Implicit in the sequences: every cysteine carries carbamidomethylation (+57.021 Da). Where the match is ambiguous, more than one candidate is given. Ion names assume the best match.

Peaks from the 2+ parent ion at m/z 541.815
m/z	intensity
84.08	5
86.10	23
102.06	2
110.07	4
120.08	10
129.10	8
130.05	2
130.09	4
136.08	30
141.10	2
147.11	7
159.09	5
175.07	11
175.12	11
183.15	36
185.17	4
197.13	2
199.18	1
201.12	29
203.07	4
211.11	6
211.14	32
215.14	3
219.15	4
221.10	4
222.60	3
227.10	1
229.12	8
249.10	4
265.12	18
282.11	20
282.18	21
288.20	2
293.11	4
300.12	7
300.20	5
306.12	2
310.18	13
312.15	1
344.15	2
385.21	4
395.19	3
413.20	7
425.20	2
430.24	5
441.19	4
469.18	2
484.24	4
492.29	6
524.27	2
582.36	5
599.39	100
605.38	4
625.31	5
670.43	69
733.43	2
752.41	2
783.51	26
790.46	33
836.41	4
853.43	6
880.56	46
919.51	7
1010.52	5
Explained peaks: {"175.12": "y1", "288.20": "y2", "599.39": "y5", "300.20": "y5^2+", "670.43": "y6", "783.51": "y7", "880.56": "y8", "203.07": "b2", "300.12": "b3", "413.20": "b4", "484.24": "b5", "582.36": "y5-17", "282.11": "b3-18", "395.19": "b4-18", "175.07": "a2", "385.21": "a4", "183.15": "internal PL-28", "197.13": "internal TI-18", "211.14": "internal PL", "215.14": "internal TI", "282.18": "internal PLA", "86.10": "immonium L/I"}
Plausible peptides:
1) DSPLAPTIIR (0.99)
Calculated mass: 1081.6132 Da; Explained intensity: 62%; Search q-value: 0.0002; From protein: Eburicol 14-alpha-demethylase (SMACR_05737, A0A8S8ZRW9); Protein positions: 426-435

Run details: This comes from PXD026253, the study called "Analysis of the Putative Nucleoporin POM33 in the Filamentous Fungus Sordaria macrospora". Sample from Sordaria macrospora. Sample conditions: material: mycelium; medium: biomalt maize medium (BMM), liquid; time: 3 days growth; extract: anti-TagRFP-T pulldown, in-gel tryptic digest. Protease for the digest: trypsin. Mass spectrometer used: Q Exactive HF. Fragments with a clear isotope pattern were recalculated as singly charged ions.